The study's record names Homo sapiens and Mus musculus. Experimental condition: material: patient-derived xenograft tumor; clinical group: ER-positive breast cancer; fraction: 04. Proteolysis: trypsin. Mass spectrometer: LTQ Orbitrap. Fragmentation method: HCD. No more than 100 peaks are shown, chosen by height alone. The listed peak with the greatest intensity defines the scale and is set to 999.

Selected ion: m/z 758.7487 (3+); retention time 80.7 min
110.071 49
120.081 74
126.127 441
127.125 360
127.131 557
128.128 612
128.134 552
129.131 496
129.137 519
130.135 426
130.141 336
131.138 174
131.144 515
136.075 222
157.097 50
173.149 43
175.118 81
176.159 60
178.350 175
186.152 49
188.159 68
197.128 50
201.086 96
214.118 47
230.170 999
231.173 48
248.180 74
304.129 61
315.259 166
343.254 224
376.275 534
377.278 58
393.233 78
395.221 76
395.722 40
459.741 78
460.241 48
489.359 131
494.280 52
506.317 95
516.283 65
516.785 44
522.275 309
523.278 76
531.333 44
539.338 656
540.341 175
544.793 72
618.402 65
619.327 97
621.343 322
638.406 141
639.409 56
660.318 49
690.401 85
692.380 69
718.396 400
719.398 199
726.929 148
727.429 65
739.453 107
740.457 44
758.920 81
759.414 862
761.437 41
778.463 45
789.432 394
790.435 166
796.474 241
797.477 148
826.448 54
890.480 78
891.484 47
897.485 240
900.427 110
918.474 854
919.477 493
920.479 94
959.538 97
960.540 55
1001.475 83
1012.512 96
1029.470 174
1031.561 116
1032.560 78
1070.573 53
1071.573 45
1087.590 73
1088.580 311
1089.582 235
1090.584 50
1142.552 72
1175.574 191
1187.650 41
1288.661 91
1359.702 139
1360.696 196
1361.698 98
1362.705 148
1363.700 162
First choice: (tmt)-YEPVAEIGVGAYGTVYK(tmt)
Confidence: 99%
Other candidates: none in contention
Modifications: a TMT 6/10/11-plex tag on the N-terminus and a TMT 6/10/11-plex tag on K17; Calculated mass: 2273.2349 Da; Precursor mass error: -4.7 ppm; Intensity explained: 71%
Fragment annotation: 126.127 is tag reporter; 127.125 is tag reporter; 127.131 is tag reporter; 128.128 is tag reporter; 128.134 is tag reporter; 129.131 is tag reporter; 129.137 is tag reporter; 130.135 is tag reporter; 130.141 is tag reporter; 131.138 is tag reporter; 131.144 is tag reporter; 136.075 is immonium Y; 157.097 is int. GV; 197.128 is int. PV; 201.086 is int. AE; 214.118 is int. GVG; 230.170 is cleaved tag; 231.173 is cleaved tag M+1; 376.275 is y1+; 377.278 is y1+ M+1; 393.233 is b1+; 494.280 is a2+; 522.275 is b2+; 523.278 is b2+ M+1; 539.338 is y2+; 540.341 is y2+ M+1; 619.327 is b3+; 638.406 is y3+; 639.409 is y3+ M+1; 690.401 is a4+; 718.396 is b4+; 719.398 is b4+ M+1; 739.453 is y4+; 740.457 is y4+ M+1; 761.437 is a5+; 778.463 is y5-H2O+; 789.432 is b5+; 790.435 is b5+ M+1; 796.474 is y5+; 797.477 is y5+ M+1; 890.480 is a6+; 891.484 is a6+ M+1; 918.474 is b6+; 919.477 is b6+ M+1; 920.479 is b6+ M+2; 959.538 is y6+; 960.540 is y6+ M+1; 1031.561 is b7+; 1032.560 is b7+ M+1; 1070.573 is b8-H2O+; 1071.573 is b8-H2O+ M+1; 1087.590 is y8+; 1088.580 is b8+; 1089.582 is b8+ M+1; 1090.584 is b8+ M+2; 1187.650 is b9+